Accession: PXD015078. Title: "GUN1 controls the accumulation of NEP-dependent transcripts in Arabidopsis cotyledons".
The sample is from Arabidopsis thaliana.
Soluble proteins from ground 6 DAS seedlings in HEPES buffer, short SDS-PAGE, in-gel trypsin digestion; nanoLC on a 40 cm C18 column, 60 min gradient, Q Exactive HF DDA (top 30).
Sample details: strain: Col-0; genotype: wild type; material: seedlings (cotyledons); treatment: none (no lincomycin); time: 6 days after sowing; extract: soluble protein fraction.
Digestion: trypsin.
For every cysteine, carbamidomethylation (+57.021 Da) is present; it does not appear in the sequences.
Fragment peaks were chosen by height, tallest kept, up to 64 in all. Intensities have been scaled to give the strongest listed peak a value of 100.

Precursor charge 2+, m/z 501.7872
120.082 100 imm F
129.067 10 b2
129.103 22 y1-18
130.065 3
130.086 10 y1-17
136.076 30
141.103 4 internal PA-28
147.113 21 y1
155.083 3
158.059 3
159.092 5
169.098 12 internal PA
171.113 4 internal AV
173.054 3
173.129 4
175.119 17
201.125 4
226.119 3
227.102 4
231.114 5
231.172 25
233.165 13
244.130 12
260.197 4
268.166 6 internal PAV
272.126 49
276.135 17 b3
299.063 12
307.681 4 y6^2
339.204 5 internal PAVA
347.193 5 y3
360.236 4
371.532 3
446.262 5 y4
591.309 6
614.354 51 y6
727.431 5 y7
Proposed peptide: GAFLPAVAEK, probability 99%
Formula: C47H75N11O13
Monoisotopic mass: 1001.5546 Da
Precursor error: +5.2 ppm
Bonds covered: 6 of 9
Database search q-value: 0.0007
Precursor neutral mass: 1001.560 Da